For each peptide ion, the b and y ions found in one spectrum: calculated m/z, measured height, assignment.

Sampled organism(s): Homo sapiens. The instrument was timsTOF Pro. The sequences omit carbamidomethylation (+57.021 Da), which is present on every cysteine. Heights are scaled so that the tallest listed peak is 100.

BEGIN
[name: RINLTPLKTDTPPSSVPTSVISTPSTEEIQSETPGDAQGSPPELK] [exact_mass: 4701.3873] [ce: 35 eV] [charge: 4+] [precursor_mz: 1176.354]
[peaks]
384.235 [65] [b3]; 583.345 [76] [y5]; 598.301 [99] [y12^2+];
855.457 [28] [y8]; 860.983 [100] [b16^2+]; 1098.543 [55] [y11];
1152.674 [70] [b10]; 1195.595 [87] [y12]; 1531.816 [71] [b29^2+]
END

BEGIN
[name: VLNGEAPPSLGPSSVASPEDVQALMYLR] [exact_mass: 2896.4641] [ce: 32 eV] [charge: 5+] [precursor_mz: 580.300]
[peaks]
348.199 [34] [y5^2+]; 582.307 [100] [y4]; 584.304 [21] [b6];
667.842 [16] [y11^2+]; 681.357 [40] [b7]; 695.391 [26] [y5];
711.358 [34] [y12^2+]; 766.428 [28] [y6]; 796.411 [15] [y14^2+];
865.441 [19] [b9]; 894.487 [43] [y7]; 931.969 [43] [y17^2+];
960.480 [45] [y18^2+]; 978.525 [22] [b10]; 1405.732 [19] [b15]
END

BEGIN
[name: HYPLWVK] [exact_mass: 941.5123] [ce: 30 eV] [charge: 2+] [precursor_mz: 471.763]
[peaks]
301.130 [100] [b2]; 432.261 [65] [y3]; 511.266 [72] [b4];
545.345 [87] [y4]; 642.397 [68] [y5]; 805.461 [55] [y6]
END

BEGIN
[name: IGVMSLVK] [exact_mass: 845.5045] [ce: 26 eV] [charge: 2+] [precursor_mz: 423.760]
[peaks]
246.181 [52] [y2]; 359.265 [17] [y3]; 446.297 [47] [y4];
488.254 [50] [b5]; 577.338 [56] [y5]; 676.406 [76] [y6];
733.428 [100] [y7]
END

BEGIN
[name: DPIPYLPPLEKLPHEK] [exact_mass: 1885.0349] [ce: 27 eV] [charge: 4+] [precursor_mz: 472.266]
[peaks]
312.179 [38] [y5^2+]; 326.171 [5] [b3]; 376.227 [100] [y6^2+];
413.214 [68] [y3]; 423.224 [52] [b4]; 510.267 [83] [y4];
545.816 [61] [y9^2+]; 586.287 [74] [b5]; 594.343 [68] [y10^2+];
623.351 [54] [y5]; 699.371 [33] [b6]; 751.446 [28] [y6];
880.489 [23] [y7]; 993.573 [14] [y8]; 1090.625 [32] [y9]
END

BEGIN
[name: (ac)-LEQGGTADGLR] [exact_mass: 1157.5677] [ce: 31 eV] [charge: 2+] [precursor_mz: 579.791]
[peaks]
285.145 [41] [b2]; 345.224 [49] [y3]; 460.251 [41] [y4];
470.225 [32] [b4]; 531.289 [5] [y5]; 689.358 [37] [y7];
699.331 [32] [b7]; 874.438 [100] [y9]; 984.463 [10] [b10]
END

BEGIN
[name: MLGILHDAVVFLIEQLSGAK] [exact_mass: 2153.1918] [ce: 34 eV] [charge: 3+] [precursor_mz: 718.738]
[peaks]
362.203 [63] [y4]; 475.287 [40] [y5]; 475.760 [65] [b9^2+];
553.316 [80] [y10^2+]; 603.346 [80] [y6]; 655.370 [46] [b12^2+];
711.913 [81] [b13^2+]; 732.389 [38] [y7]; 845.473 [100] [y8];
851.444 [31] [b8]; 950.513 [50] [b9]; 1049.581 [41] [b10];
1105.625 [16] [y10]; 1204.694 [54] [y11]
END

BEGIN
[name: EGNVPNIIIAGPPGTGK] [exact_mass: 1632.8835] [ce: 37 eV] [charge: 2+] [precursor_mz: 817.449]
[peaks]
301.114 [84] [b3]; 400.183 [37] [b4]; 459.256 [61] [y5];
497.235 [6] [b5]; 556.309 [60] [y6]; 611.278 [45] [b6];
613.330 [46] [y7]; 684.367 [34] [y8]; 724.362 [32] [b7];
797.452 [41] [y9]; 837.446 [100] [b8]; 910.536 [39] [y10];
950.531 [19] [b9]; 1023.620 [6] [y11]; 1078.589 [60] [b11];
1234.715 [28] [y13]
END

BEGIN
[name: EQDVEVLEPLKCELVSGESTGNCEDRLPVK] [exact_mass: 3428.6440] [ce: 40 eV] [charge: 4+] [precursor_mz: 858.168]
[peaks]
601.246 [95] [b5]; 612.419 [49] [y5]; 644.819 [100] [y11^2+];
785.377 [12] [b13^2+]; 824.883 [62] [y15^2+]; 874.418 [99] [y16^2+];
942.441 [69] [b8]; 1187.584 [61] [y10]
END